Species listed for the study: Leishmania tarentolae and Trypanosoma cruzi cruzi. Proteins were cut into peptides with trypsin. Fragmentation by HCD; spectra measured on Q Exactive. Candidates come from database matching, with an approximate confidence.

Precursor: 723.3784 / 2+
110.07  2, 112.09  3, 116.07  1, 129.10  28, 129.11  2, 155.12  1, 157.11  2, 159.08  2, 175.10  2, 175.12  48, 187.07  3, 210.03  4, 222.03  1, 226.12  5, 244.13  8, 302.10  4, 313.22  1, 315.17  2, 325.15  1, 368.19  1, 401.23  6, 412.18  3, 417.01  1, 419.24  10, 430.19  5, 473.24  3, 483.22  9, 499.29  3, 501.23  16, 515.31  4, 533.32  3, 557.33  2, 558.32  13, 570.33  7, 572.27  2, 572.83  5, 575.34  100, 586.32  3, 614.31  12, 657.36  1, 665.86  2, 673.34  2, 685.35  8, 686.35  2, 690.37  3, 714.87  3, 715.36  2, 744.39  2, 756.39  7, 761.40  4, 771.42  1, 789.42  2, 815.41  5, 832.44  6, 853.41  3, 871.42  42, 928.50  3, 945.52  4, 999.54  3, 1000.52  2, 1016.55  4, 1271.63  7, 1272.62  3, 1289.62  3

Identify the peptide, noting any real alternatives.
DADKALAADPFRR (confidence 0.99)

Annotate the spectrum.
575.34 is y4+ | 175.12 is y1+ | 871.42 is b9+ | 501.23 is b5+ | 558.32 is y4-NH3+ | 614.31 is b6+ | 483.22 is b5-H2O+ | 244.13 is int DK | 685.35 is b7+ | 756.39 is b8+ | 1271.63 is b12+ | 832.44 is y7+ | 401.23 is int PFR | 815.41 is y7-NH3+ | 430.19 is b4+ | 572.83 is y10++ | 302.10 is b3+ | 945.52 is y8+ | 761.40 is y6+ | 187.07 is b2+ | 999.54 is y9-NH3+ | 112.09 is immonium R-NH3 | 928.50 is y8-NH3+ | 853.41 is b9-H2O+ | 714.87 is prec-NH3++ | 586.32 is a6+ | 412.18 is b4-H2O+ | 473.24 is a5+ | 690.37 is y5+ | 159.08 is a2+ | 315.17 is int ADK | 557.33 is y4-H2O+ | 665.86 is y12++ | 673.34 is y5-NH3+ | 744.39 is y6-NH3+ | 157.11 is y1-H2O+ | 129.11 is immonium R | 313.22 is int KAL

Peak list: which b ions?
b2, b3, b4, b5, b6, b7, b8, b9 and b12.

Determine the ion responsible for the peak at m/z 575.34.
m/z 575.34 is labelled y4+, which refers to the last 4 residues (PFRR), charge 1+.

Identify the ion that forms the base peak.
That's y4+ at m/z 575.34, in other words the last 4 residues (PFRR), charge 1+.